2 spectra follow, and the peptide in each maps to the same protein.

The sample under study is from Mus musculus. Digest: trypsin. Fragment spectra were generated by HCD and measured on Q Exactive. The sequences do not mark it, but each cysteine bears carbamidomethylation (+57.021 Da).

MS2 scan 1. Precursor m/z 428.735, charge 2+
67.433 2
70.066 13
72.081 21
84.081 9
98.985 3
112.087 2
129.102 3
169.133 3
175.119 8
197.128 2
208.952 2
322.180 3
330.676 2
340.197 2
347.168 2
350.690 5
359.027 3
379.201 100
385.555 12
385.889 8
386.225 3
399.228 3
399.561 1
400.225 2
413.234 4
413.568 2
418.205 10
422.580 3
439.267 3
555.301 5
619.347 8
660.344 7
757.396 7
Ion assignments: 175.119 = y1 +R; 347.168 = y3 +GD; 418.205 = y4 +A; 660.344 = y5 +K(gg); 330.676 = y5++; 757.396 = y6 +P; 379.201 = y6++; 197.128 = b2 +VP; 439.267 = b3 +K(gg); 169.133 = a2; 340.197 = int. PK(gg); 70.066 = P immonium; 72.081 = V immonium; 112.087 = R-NH3 immonium
Best match: VPK(gg)AGDR (0.99)

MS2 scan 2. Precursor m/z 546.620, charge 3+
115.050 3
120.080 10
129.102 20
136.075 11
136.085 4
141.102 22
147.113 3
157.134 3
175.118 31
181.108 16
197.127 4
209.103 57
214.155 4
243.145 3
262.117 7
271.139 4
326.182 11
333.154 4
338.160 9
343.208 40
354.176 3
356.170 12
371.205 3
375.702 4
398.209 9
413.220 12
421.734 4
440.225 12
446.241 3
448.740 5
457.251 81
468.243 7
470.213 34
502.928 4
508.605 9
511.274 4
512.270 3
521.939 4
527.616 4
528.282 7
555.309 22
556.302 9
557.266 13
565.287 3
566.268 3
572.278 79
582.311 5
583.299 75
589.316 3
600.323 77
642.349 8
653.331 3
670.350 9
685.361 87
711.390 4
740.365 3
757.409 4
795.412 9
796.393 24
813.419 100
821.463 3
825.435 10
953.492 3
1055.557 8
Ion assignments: 175.118 = y1 +R; 343.208 = y3 +PA; 457.251 = y4 +N; 572.278 = y5 +D; 685.361 = y6 +L; 813.419 = y7 +Q; 1055.557 = y8 +K(gg); 528.282 = y8++; 209.103 = b2 +HA; 356.170 = b3 +F; 470.213 = b4 +N; 583.299 = b5 +L; 825.435 = b6 +K(gg); 413.220 = b6++; 953.492 = b7 +Q; 326.182 = y3-NH3; 440.225 = y4-NH3; 795.412 = y7-H2O; 796.393 = y7-NH3; 398.209 = y7-H2O++; 338.160 = b3-H2O; 565.287 = b5-H2O; 566.268 = b5-NH3; 468.243 = b7-H2O++; 181.108 = a2; 262.117 = int. FN; 333.154 = int. AFN; 371.205 = int. K(gg)Q; 446.241 = int. AFNL; 120.080 = F immonium
Best match: HAFNLK(gg)QLDNPAR (0.99)

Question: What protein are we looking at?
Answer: Ubiquitin carboxyl-terminal hydrolase 5 (Usp5, P56399).

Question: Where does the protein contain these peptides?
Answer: VPKAGDR (18-24), HAFNLKQLDNPAR (179-191).

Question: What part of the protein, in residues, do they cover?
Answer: The sequence coverage is 20 of 858 residues, equal to 2%.